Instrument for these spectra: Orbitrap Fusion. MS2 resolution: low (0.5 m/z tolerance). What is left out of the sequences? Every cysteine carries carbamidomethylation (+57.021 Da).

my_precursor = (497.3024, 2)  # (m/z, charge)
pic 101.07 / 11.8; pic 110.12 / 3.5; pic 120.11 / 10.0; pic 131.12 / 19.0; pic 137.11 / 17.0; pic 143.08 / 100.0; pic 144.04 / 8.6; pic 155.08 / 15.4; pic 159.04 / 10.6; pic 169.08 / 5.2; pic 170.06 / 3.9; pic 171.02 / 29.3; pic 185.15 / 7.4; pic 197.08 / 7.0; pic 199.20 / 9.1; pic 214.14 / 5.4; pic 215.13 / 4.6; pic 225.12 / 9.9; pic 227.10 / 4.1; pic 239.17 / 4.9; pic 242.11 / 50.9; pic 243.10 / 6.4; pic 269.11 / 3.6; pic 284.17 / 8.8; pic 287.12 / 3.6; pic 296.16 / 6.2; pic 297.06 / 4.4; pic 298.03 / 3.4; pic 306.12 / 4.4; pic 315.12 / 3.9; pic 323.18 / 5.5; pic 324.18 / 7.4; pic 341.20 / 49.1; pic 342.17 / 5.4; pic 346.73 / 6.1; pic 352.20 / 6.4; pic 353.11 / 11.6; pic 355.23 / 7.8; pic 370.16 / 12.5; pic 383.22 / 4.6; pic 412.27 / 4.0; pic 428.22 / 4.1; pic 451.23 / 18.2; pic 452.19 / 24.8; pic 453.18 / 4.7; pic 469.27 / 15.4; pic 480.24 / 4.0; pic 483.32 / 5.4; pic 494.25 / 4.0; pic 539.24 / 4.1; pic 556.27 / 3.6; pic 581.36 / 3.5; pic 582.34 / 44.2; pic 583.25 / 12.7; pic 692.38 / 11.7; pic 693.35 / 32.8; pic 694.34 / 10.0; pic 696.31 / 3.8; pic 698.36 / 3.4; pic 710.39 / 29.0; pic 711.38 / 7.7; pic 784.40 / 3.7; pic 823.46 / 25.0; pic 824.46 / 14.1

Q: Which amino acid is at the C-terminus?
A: Lysine (K)

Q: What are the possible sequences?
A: GLLQLQWK[+8.0142]
Estimated confidence: very high
Other possibilities: nothing close

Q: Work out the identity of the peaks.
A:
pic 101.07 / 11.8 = ?; pic 110.12 / 3.5 = ?; pic 120.11 / 10.0 = ?; pic 131.12 / 19.0 = ?; pic 137.11 / 17.0 = y1-H2O+; pic 143.08 / 100.0 = a2+; pic 144.04 / 8.6 = ?; pic 155.08 / 15.4 = y1+; pic 159.04 / 10.6 = imm(W); pic 169.08 / 5.2 = ?; pic 170.06 / 3.9 = ?; pic 171.02 / 29.3 = b2+; pic 185.15 / 7.4 = ?; pic 197.08 / 7.0 = ?; pic 199.20 / 9.1 = ?; pic 214.14 / 5.4 = ?; pic 215.13 / 4.6 = ?; pic 225.12 / 9.9 = ?; pic 227.10 / 4.1 = ?; pic 239.17 / 4.9 = ?; pic 242.11 / 50.9 = ?; pic 243.10 / 6.4 = ?; pic 269.11 / 3.6 = ?; pic 284.17 / 8.8 = b3+; pic 287.12 / 3.6 = ?; pic 296.16 / 6.2 = ?; pic 297.06 / 4.4 = ?; pic 298.03 / 3.4 = ?; pic 306.12 / 4.4 = ?; pic 315.12 / 3.9 = ?; pic 323.18 / 5.5 = y2-H2O+; pic 324.18 / 7.4 = y2-NH3+; pic 341.20 / 49.1 = y2+; pic 342.17 / 5.4 = ?; pic 346.73 / 6.1 = ?; pic 352.20 / 6.4 = ?; pic 353.11 / 11.6 = ?; pic 355.23 / 7.8 = ?; pic 370.16 / 12.5 = ?; pic 383.22 / 4.6 = ?; pic 412.27 / 4.0 = b4+; pic 428.22 / 4.1 = ?; pic 451.23 / 18.2 = y3-H2O+; pic 452.19 / 24.8 = y3-NH3+; pic 453.18 / 4.7 = y3-NH3+ iso1; pic 469.27 / 15.4 = y3+; pic 480.24 / 4.0 = ?; pic 483.32 / 5.4 = ?; pic 494.25 / 4.0 = ?; pic 539.24 / 4.1 = ?; pic 556.27 / 3.6 = ?; pic 581.36 / 3.5 = ?; pic 582.34 / 44.2 = y4+; pic 583.25 / 12.7 = y4+ iso1; pic 692.38 / 11.7 = y5-H2O+; pic 693.35 / 32.8 = y5-NH3+; pic 694.34 / 10.0 = y5-NH3+ iso1; pic 696.31 / 3.8 = ?; pic 698.36 / 3.4 = ?; pic 710.39 / 29.0 = y5+; pic 711.38 / 7.7 = y5+ iso1; pic 784.40 / 3.7 = ?; pic 823.46 / 25.0 = y6+; pic 824.46 / 14.1 = y6+ iso1

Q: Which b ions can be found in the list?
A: b2, b3 and b4.